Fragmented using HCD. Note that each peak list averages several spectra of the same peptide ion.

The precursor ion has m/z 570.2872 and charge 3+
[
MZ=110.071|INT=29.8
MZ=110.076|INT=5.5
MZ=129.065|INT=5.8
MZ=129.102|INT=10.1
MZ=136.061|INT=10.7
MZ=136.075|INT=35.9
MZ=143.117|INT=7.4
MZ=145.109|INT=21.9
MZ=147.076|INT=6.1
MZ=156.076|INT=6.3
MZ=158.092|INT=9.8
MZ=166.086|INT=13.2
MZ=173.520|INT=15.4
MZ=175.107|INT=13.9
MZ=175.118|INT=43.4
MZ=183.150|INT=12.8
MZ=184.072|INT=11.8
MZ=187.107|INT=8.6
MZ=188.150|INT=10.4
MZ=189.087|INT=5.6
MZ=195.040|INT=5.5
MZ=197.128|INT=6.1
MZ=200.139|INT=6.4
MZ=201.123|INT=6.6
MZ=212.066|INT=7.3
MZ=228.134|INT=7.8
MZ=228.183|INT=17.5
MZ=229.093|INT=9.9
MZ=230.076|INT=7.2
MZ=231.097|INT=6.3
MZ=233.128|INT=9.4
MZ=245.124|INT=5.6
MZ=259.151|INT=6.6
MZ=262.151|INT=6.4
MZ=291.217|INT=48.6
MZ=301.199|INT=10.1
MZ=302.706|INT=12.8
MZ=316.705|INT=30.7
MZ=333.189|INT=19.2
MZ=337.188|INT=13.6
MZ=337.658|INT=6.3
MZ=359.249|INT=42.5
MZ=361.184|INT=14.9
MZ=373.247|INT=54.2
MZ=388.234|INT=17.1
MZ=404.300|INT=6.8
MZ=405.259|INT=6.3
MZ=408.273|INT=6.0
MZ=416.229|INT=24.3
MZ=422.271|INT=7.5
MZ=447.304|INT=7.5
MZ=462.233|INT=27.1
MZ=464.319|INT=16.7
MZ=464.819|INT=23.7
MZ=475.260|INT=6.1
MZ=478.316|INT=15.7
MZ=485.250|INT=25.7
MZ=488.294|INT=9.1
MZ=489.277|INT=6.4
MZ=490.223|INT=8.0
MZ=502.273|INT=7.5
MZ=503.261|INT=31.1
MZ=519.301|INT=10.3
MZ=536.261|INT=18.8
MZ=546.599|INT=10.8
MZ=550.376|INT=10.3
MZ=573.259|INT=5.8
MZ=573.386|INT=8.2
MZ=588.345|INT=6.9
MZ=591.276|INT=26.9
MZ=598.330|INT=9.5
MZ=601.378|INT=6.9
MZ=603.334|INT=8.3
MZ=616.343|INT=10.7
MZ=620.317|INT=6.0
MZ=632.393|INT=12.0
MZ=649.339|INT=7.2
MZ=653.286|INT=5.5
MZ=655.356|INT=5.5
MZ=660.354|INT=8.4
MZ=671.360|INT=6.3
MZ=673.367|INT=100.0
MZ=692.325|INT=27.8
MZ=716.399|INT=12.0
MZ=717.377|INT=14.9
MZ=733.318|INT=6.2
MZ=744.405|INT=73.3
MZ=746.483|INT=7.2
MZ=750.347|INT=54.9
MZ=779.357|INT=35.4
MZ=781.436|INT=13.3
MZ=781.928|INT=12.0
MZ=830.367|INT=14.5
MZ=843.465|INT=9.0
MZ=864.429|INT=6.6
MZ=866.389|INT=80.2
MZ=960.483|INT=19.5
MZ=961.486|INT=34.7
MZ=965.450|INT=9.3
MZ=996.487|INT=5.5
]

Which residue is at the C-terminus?
R, arginine.

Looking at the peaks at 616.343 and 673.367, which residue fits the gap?
The match is glycine (G): gap 57.024, residue mass 57.021.

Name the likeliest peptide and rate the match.
[+144.1021]-DGVSLGAVSSTEEASR
Estimated confidence: 0.99

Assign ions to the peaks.
673.37 b6, 866.39 y8, 744.41 b7, 175.12 y1, 779.36 y7, 503.26 b4, 692.33 y6, 462.23 y4, 591.28 y5, 485.25 b4-H2O, 416.23 b3, 145.11 tag ion, 333.19 y3, 388.23 a3, 716.40 a7, 616.34 b5, 158.09 y1-NH3, 598.33 b5-H2O, 965.45 y9, 228.13 int(GAV), 588.35 a5, 262.15 y2, 337.66 y6-H2O++, 475.26 a4, 245.12 y2-NH3, 655.36 b6-H2O

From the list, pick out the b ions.
b3, b4, b5, b6 and b7.